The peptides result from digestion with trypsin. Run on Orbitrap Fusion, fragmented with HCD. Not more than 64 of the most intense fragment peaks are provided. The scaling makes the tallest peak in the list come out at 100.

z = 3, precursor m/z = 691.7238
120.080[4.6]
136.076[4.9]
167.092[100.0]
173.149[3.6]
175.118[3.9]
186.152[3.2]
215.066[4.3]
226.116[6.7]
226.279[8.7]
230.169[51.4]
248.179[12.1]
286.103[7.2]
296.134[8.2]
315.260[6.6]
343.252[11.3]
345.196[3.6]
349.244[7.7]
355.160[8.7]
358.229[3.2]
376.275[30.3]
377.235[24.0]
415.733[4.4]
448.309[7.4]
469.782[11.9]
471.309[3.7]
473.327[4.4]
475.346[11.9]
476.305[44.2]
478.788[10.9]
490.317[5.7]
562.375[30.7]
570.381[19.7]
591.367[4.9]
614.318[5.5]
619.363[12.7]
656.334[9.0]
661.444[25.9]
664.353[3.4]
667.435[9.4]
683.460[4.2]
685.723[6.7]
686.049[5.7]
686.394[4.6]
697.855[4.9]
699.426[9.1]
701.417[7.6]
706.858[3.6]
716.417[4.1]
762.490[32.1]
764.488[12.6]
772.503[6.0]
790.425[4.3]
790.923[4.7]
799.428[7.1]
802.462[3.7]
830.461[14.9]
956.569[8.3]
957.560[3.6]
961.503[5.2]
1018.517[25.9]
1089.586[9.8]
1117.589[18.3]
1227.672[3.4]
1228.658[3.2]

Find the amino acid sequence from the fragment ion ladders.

The 3+ precursor ion, m/z 691.7238, has neutral mass 2072.150 Da.

Here is the y series, read from the C-terminus and starting from water plus a proton (19.018):
y1 376.275: +357.257 = K(+229.16)
y2 475.346: +99.071 = V
y3 562.375: +87.029 = S
y4 661.444: +99.069 = V
y5 762.490: +101.046 = T
y6 956.569: +194.079 = H(+57.02)
Difference between MH+ and the last y ion: 1116.59 = an open gap

b ladder (N-terminus first), start = proton (1.007):
b1 377.235: +376.228 = F with the terminal +229.16
b2 476.305: +99.070 = V
b4 701.417: +225.112 = possibly P + Q
b5 830.461: +129.044 = E
b6 961.503: +131.042 = M
b7 1018.517: +57.014 = G
b8 1117.589: +99.072 = V

What the steps support is [TMT6plex]-FV[gap 225.112]EMGVH[Carbamidomethyl]TVSVK[TMT6plex]; they leave the rest open.

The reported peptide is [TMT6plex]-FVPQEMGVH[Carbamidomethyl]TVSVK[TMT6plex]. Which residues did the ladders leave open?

Gap 225.112 -> PQ (225.111)
Peptide mass: 2072.149 Da (calculated).

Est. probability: 0.90
Identified fragments: 120.08 imm F | 226.12 PQ internal | 230.17 tag ion | 296.13 H[Carbamidomethyl]T internal | 349.24 a1+ | 355.16 PQE internal | 376.28 y1+ | 377.24 b1+ | 448.31 a2+ | 469.78 y6-H2O++ | 475.35 y2+ | 476.31 b2+ | 478.79 y6++ | 562.38 y3+ | 656.33 b9++ | 661.44 y4+ | 685.72 precursor-H2O+++ | 686.05 precursor-NH3+++ | 697.86 b10-H2O++ | 701.42 b4+ | 706.86 b10++ | 762.49 y5+ | 790.43 y12-H2O++ | 790.92 y12-H2O++ 13C | 799.43 y12++ | 802.46 a5+ | 830.46 b5+ | 956.57 y6+ | 961.50 b6+ | 1018.52 b7+ | 1089.59 a8+ | 1117.59 b8+